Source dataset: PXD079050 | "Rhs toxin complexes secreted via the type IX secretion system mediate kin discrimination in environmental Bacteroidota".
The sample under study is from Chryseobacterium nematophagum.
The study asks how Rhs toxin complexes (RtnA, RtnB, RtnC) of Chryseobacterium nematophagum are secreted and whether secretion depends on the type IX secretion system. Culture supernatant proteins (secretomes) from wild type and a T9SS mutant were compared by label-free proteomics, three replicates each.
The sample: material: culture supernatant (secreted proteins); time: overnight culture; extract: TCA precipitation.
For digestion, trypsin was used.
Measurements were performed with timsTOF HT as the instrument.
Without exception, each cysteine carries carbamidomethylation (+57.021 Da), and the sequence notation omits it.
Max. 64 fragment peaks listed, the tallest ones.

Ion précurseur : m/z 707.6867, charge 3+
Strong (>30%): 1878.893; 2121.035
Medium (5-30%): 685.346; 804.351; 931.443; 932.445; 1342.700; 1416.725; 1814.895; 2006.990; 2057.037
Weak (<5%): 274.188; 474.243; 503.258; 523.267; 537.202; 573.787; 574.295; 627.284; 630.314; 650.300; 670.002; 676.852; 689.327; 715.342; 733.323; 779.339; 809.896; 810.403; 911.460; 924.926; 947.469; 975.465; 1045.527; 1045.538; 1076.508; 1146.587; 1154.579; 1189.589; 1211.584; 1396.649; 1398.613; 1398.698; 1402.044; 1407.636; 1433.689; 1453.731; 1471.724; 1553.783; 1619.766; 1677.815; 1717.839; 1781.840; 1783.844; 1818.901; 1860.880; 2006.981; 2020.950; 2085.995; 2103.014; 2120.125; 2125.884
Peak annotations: 274.188 -> y(2), 574.295 -> y(5), 689.327 -> y(6), 804.351 -> y(7), 932.445 -> y(8), 1045.527 -> y(9), 523.267 -> y(9)^2+, 1146.587 -> y(10), 573.787 -> y(10)^2+, 1342.700 -> y(12), 1471.724 -> y(13), 809.896 -> y(14)^2+, 1781.840 -> y(15), 1878.893 -> y(16), 2006.981 -> y(17), 503.258 -> b(5), 650.300 -> b(6), 779.339 -> b(7), 975.465 -> b(9), 1076.508 -> b(10), 1189.589 -> b(11), 1453.731 -> y(13)-18, 1717.839 -> y(15)-64, 1814.895 -> y(16)-64, 1860.880 -> y(16)-18, 931.443 -> y(16)-17^2+, 715.342 -> b(7)-64, 911.460 -> b(9)-64, 1783.844 -> b(17)-64, 947.469 -> a(9), 2121.035 -> precursor, 537.202 -> int PYM(+15.99)E, 733.323 -> int PYM(+15.99)EPV, 810.403 -> y(14)^2+ isotope
Ranking:
- GGKPYM(+15.99)EPVTLKDDNGEVR	0.99
Intensity explained: 78%; Backbone bonds with an ion: 13 of 18; Protein: 4-hydroxyphenylpyruvate dioxygenase (hppD, A0A3M7THX7); Residues: 116-134; Protein's organism: Chryseobacterium nematophagum; Observed mass: 2120.038 Da; Order taken from the database: P8-V9, N15-E17, V18-R19